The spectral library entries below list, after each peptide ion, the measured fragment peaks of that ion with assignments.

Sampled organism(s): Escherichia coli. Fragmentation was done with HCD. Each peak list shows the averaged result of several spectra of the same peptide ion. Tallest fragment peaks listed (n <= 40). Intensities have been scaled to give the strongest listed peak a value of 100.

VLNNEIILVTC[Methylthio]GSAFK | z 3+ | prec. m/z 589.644
129.10  41 "y(1)-H2O"
130.09  19 "y(1)-NH3"
136.08  35
147.11  33 "y(1)"
169.13  25
171.15  22
183.11  19 "y(3)^2+"
183.15  49
185.17  46 "a(2)"
187.14  78
197.13  29
199.11  20
201.12  28
211.14  36
213.09  23
215.14  64
227.10  42
229.16  100
230.11  23
244.13  39
245.11  37
263.14  19
294.18  24 "y(2)"
302.60  19
344.18  51
365.22  19 "y(3)"
447.22  21
509.27  27 "y(5)"
570.29  27 "b(5)"
583.32  39
613.34  27
638.35  34
658.27  39 "y(6)"
666.35  21 "b(6)-NH3"
683.37  27 "b(6)"
759.32  81 "y(7)"
779.43  19 "b(7)-NH3"
809.43  31
858.39  43 "y(8)"
971.47  28 "y(9)"
Conf.: 0.99

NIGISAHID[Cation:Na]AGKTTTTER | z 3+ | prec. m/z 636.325
136.08  5
147.11  5
155.12  6
159.11  5
175.12  14 "y(1)"
183.11  8
200.14  68 "a(2)"
228.14  21 "b(2)"
244.17  6
261.13  4
285.16  9 "b(3)"
472.24  5 "b(9)^2+"
482.76  8 "y(9)^2+"
493.75  4
560.62  5 "y(16)^3+"
598.31  4 "y(17)^3+"
601.64  4
604.34  4
607.31  9 "y(5)"
618.33  6
630.32  4 "prec-H2O^3+"
630.65  9 "prec-NH3^3+"
708.36  20 "y(6)"
711.85  5 "y(13)^2+"
715.36  8
716.34  7
746.85  10
755.37  22 "y(14)^2+"
811.91  10 "y(15)^2+"
831.42  6 "y(16)-H2O^2+"
831.91  8 "y(16)-NH3^2+"
840.43  100 "y(16)^2+"
845.43  7
845.92  5
893.47  6 "y(8)"
901.96  8
943.47  9 "b(9)"
964.52  9 "y(9)"
972.49  6
1079.53  4
Conf.: 0.99

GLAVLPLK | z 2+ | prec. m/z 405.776
70.07  90 "immonium P"
72.08  56 "immonium V"
84.04  6
84.08  22 "immonium K-NH3"
86.10  100 "immonium L/I"
88.04  4
102.06  4
110.07  11
115.09  5
116.07  46
120.08  23
129.10  25 "y(1)-H2O"
130.05  4
130.09  19 "y(1)-NH3"
136.08  4
143.12  34 "a(2)"
147.08  11
147.11  28 "y(1)"
157.10  6
169.13  6
171.11  14 "b(2)"
175.12  7
182.13  28
183.15  11
185.16  7
197.13  5
205.10  4
210.12  21
217.13  4
226.12  6
229.15  5
233.17  7
242.15  3 "b(3)"
244.13  54
251.15  4
310.22  4 "VLP internal"
357.25  16 "y(3)"
470.34  5 "y(4)"
550.30  6
640.44  6 "y(6)"
Conf.: 0.99

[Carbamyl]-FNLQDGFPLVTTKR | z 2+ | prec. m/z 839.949
120.08  86 "immonium F"
129.10  52
136.08  36
175.12  50 "y(1)"
191.08  29 "b(1)"
230.12  25
242.15  34
244.10  45
262.12  34
303.22  31 "y(2)"
305.13  81 "b(2)"
325.19  37
353.18  41
357.18  66 "LQD internal"
365.22  32
370.21  34
407.68  32
410.21  57
414.20  30 "LQDG internal"
418.21  28 "b(3)"
464.22  41
467.23  68
485.24  53
527.29  32
570.33  30
580.31  28
595.31  62
596.27  96
598.33  60
613.30  60
698.39  35
708.37  75
709.36  38
726.38  100
814.52  100 "y(7)"
818.44  28
821.46  56
1018.61  53 "y(9)"
1133.64  67 "y(10)"
1261.70  48 "y(11)"
Conf.: 0.99